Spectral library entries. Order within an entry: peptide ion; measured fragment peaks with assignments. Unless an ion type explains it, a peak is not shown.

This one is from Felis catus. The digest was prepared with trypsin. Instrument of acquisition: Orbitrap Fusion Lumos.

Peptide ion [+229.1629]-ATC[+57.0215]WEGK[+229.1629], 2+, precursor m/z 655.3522
230.17/100 <cleaved tag>
273.21/12 <a1>
301.21/22 <b1>
376.28/39 <y1>
402.25/7 <b2>
433.30/18 <y2>
534.29/6 <a3>
562.29/8 <b3>
562.34/10 <y3>
646.35/6 <precursor-H2O^2+>
748.42/13 <y4>
877.41/16 <b5>
908.45/7 <y5>
1009.50/19 <y6>
Reliability: 0.99